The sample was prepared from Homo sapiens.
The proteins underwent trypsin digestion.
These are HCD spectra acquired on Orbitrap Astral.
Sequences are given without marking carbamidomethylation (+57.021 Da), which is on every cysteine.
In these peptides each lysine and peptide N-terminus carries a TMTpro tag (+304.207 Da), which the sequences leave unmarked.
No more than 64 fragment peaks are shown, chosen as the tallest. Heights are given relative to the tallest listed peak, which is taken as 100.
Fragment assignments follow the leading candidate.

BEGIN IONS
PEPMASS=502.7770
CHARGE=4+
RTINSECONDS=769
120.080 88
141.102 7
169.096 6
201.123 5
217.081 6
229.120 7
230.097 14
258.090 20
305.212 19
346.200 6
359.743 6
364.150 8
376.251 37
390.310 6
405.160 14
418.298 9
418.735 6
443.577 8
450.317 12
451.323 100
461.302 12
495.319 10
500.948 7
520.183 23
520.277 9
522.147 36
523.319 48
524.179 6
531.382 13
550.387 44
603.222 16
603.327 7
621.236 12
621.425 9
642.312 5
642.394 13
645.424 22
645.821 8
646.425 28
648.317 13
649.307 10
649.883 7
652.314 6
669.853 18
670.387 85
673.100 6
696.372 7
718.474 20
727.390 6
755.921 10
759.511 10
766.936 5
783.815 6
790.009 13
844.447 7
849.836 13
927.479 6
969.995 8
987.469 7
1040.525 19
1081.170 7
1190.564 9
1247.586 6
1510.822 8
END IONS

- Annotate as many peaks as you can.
  451.32 = y1 +K, 550.39 = y2 +V, 621.43 = y3 +A, 718.47 = y4 +P, 359.74 = y4(2+), 669.85 = y9(2+), 376.25 = b1 +A, 523.32 = b2 +F, 670.39 = b3 +F, 927.48 = b5 +PC, 495.32 = a2, 642.39 = a3, 141.10 = int(PA-CO), 169.10 = int(PA), 217.08 = int(DT), 230.10 = int(PC-CO), 258.09 = int(PC), 364.15 = int(FDT), 405.16 = int(FPC), 520.18 = int(PCFD), 524.18 = int(CFDT), 621.24 = int(PCFDT), 120.08 = imm(F), 305.21 = intact tag

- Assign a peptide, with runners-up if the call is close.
  AFFPCFDTPAVK
Probability correct: 99%
Next best: -

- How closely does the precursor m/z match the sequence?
  The calculated m/z is 502.7769, so the error is +0.2 ppm.